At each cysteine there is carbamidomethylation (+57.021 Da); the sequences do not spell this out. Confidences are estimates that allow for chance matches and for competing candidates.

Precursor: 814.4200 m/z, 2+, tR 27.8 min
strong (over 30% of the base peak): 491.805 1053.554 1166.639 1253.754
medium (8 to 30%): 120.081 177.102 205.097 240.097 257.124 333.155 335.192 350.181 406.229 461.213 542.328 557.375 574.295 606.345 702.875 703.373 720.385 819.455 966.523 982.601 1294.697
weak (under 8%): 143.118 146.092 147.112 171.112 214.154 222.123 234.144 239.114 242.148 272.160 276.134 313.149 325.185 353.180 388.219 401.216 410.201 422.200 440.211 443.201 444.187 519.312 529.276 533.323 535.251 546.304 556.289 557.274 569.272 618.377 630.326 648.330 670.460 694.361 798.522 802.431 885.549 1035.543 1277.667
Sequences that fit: {"GFQQISFVNSIATSK as its M+1 isotope": "90%"}
Molecular formula: C73H115N19O23; Monoisotopic mass: 1625.8413 Da; Neutral mass: 1626.825 Da (M+1 peak)
Peaks accounted for: immonium F 120.081, y1 147.112, a2 177.102, b2 205.097, internal QI-CO 214.154, y2 234.144, internal QI 242.148, internal QQ 257.124, internal SIA 272.160, internal FQ 276.134, b3 333.155, y3 335.192, y4-H2O 388.219, y4 406.229, b4-H2O 443.201, b4-NH3 444.187, b4 461.213, y5 519.312, a5 546.304, b5-H2O 556.289, b5-NH3 557.274, b5 574.295, y6 606.345, y13-H2O^2 702.875, y13-H2O^2+i 703.373, y7 720.385, y8-NH3 802.431, y8 819.455, y9 966.523, y10-H2O 1035.543, y10 1053.554, y11 1166.639, y12-NH3 1277.667, y12 1294.697

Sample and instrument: Taxon: Homo sapiens. The sample: run type: fraction series; strain: HEK293; material: cells; fraction: 23. Digestion: trypsin. The data were collected using HCD fragmentation.